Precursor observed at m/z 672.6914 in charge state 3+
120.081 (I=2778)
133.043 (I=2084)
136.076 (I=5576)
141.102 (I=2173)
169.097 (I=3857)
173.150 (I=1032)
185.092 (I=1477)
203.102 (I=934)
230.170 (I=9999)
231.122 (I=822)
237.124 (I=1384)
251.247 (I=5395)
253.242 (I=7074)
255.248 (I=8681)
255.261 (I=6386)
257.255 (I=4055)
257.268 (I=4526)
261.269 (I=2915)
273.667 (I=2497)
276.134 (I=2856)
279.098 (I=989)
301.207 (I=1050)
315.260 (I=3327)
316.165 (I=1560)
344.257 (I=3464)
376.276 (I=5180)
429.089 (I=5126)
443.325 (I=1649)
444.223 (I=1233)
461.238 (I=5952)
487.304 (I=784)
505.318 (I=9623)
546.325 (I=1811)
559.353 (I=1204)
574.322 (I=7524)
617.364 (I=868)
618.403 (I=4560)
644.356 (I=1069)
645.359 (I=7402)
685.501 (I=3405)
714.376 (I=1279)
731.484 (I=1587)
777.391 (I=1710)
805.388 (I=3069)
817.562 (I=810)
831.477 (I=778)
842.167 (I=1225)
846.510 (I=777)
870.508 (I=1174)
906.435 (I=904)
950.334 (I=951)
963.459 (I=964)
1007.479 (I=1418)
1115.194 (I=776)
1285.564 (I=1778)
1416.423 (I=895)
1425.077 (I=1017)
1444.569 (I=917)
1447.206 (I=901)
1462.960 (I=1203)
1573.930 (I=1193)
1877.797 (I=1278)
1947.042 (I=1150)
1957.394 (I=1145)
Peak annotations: 376.276 (y1); 505.318 (y2); 618.403 (y3); 731.484 (y4); 846.510 (y5); 301.207 (b1); 461.238 (b2); 574.322 (b3); 645.359 (b4); 805.388 (b5); 906.435 (b6); 1007.479 (b7); 1285.564 (b9); 487.304 (y2-18); 546.325 (a3); 617.364 (a4); 777.391 (a5); 133.043 (imm. C(cam)); 136.076 (imm. Y); 230.170 (tag ion)
Suggested sequence: (+229.16)-AC(+57.02)IAC(+57.02)TTYDLLEK(+229.16) (99%)
PTMs: a TMT 6/10/11-plex tag on the N-terminus, carbamidomethylation on C2, carbamidomethylation on C5 and a TMT 6/10/11-plex tag on K13 | Elemental formula: C82[13C]8H148N18[15N]2O27S2 | Calculated mass: 2015.0473 Da | Explained intensity: 43% | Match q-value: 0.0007 | Source protein: Isochorismatase domain containing 2 (A0A3Q2FC95) | Position in protein: 92-104 | Protein's organism: Cyprinodon variegatus | Neutral mass: 2015.052 Da | Peptide ends: one end was not made by the enzyme | Order not fixed by the main ion series: none

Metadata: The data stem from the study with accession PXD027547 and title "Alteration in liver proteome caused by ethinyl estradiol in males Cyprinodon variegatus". The biological material was derived from Cyprinodon variegatus. Sample conditions: run type: fraction series; material: liver; sex: male; TMT mix: 5 ethinyl estradiol 100 ng/L pools and 5 solvent control (DMSO) pools; time: 7 days exposure. Digestion enzyme: trypsin. Instrument for these spectra: LTQ Orbitrap Elite.